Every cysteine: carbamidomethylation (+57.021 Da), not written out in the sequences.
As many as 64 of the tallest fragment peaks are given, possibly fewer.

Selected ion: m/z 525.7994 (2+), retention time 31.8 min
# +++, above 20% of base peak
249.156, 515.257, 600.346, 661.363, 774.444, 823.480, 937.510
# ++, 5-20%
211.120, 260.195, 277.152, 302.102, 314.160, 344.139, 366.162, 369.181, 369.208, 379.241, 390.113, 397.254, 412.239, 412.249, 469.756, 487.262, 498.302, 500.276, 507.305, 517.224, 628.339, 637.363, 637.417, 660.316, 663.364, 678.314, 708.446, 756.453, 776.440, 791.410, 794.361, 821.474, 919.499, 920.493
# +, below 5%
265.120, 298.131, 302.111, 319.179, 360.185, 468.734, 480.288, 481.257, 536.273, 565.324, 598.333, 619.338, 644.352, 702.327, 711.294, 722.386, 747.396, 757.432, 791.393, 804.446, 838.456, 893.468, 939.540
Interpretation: IYLYTHLK
Posterior probability: 99%
Chemical formula: C52H79N11O12; Error: -6.4 ppm; Share of listed intensity explained: 48%; Bonds covered: 6 of 7; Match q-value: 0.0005
Annotated peaks: {"249.156": "a2", "260.195": "y2", "277.152": "b2", "379.241": "y3-H2O", "397.254": "y3", "480.288": "y4-H2O", "498.302": "y4", "515.257": "int(LYTH)", "661.363": "y5", "774.444": "y6", "791.410": "b6", "919.499": "y7-H2O", "920.493": "y7-NH3", "937.510": "y7"}

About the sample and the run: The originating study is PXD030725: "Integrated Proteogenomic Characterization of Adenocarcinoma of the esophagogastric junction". The sample under study is from Homo sapiens. Sample details: material: esophagogastric junction tissue. Digestion of the proteins employed trypsin. Analysis was carried out on autoflex.